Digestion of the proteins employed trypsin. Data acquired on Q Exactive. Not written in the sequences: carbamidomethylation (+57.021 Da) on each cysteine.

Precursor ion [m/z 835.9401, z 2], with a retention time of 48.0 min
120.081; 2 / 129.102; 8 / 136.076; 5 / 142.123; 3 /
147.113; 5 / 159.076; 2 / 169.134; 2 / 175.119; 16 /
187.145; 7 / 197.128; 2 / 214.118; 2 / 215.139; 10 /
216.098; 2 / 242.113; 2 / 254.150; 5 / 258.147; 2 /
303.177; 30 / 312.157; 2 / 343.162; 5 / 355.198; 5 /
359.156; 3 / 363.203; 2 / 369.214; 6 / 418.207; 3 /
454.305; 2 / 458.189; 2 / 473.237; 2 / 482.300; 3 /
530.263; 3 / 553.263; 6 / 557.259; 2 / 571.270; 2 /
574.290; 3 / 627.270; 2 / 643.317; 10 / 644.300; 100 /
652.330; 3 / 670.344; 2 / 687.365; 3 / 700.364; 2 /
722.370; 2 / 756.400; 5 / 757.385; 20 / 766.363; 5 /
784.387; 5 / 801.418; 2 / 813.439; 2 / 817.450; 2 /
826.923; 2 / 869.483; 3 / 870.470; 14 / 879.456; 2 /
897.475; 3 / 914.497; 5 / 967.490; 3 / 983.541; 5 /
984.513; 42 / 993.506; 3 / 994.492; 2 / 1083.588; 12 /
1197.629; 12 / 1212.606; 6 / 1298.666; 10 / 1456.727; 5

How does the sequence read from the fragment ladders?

The precursor has m/z 835.9401 and charge 2+, which gives a neutral mass of 1669.866 Da.

y series, C-terminal end first, starting from the mass of water plus a proton (19.018):
y1 175.119: +156.101 = R
y2 303.177: +128.058 = Q
y3 418.207: +115.030 = tentatively D
y5 644.300: +226.093 = a gap that could be E + P
y6 757.385: +113.085 = L/I
y7 870.470: +113.085 = L/I
y8 984.513: +114.043 = N
y9 1083.588: +99.075 = V
y10 1197.629: +114.041 = N
y11 1298.666: +101.037 = T
y13 1456.727: +158.061 = a gap that could be A + S, or G + T
Gap between the last y ion and the whole peptide (MH+): 214.15 = a gap that could be L/I + T

Reading the b ions from the N-terminus, with a proton (1.007) as the start:
b2 215.139: +214.132 = a gap that could be L/I + T
b(n) 687.365: +472.226 = an unresolved gap
b(n) 801.418: +114.053 = N
b(n) 914.497: +113.079 = L/I

These steps get as far as [gap 214.132][gap 158.061]TNVNLL[gap 226.093][gap 115.030]QR, leaving the gaps open. L stands for leucine or isoleucine, which have the same mass.

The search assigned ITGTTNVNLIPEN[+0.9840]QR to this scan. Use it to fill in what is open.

IT accounts for the 214.132 gap (calc. 214.132).
GT accounts for the 158.061 gap (calc. 158.069).
PE accounts for the 226.093 gap (calc. 226.095).
N[+0.9840] accounts for the 115.030 gap (calc. 115.027).
Its calculated mass is 1669.864 Da, and the precursor gives 1669.866.

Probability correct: 99%
Matched peaks: 644.300 [y5], 984.513 [y8], 303.177 [y2], 757.385 [y6], 175.119 [y1], 870.470 [y7], 1197.629 [y10], 1083.588 [y9], 215.139 [b2], 1298.666 [y11], 187.145 [a2], 784.387 [b8-17], 254.150 [b3-18], 914.497 [b9], 1456.727 [y13], 355.198 [b4-18], 418.207 [y3], 967.490 [y8-17], 897.475 [b9-17], 687.365 [b7], 159.076 [int. TG], 197.128 [b2-18], 216.098 [int. TN], 627.270 [y5-17], 571.270 [b6-17], 801.418 [b8], 214.118 [int. NV], 700.364 [y12(2+)], 670.344 [b7-17]